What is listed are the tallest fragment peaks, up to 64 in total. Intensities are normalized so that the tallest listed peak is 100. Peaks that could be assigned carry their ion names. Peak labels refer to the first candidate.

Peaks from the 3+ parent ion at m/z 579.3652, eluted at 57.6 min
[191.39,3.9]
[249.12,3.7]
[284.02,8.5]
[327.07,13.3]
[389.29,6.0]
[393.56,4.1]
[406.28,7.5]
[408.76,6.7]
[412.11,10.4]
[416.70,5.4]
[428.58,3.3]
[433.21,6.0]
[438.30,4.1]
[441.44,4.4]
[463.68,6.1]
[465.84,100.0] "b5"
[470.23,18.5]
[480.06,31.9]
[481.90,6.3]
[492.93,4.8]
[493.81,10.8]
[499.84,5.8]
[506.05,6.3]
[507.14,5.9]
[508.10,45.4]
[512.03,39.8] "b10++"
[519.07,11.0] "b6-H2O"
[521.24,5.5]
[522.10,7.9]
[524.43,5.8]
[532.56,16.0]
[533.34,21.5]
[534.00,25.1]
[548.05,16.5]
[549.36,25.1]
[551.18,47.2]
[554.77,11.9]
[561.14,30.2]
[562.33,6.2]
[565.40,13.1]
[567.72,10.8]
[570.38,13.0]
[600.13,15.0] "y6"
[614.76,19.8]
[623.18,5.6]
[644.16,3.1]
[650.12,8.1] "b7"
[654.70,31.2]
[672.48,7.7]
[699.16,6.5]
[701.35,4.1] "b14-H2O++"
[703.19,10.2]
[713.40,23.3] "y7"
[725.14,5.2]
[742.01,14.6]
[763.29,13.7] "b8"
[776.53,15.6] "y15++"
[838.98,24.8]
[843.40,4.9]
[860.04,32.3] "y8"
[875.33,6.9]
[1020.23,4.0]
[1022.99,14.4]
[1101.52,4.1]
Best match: IAIPAALLLFIPADAVK
Estimated confidence: probable, 90%
Formula: C85H142N18O20; Calculated monoisotopic mass: 1735.0648 Da; Explained intensity: 29%; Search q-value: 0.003; From protein: PTS system mannose-specific IIC component (C8U37_10882, A0A2T5IL07); Protein positions: 152-168; Measured neutral mass: 1735.074 Da; Order taken from the database: I1-A2, I3-A5, A6-L7, P12-K17

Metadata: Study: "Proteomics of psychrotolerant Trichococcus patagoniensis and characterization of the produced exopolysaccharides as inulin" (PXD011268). Organism: Trichococcus patagoniensis. Sample details: strain: DSM 18806T; material: cells; treatment: growth at 0 °C; extract: French press lysate, in-gel tryptic digest; fraction: gel slice c. Protease used: trypsin. MS/MS on LTQ Orbitrap, fragmentation by CID. MS2 resolution: low (0.5 m/z tolerance).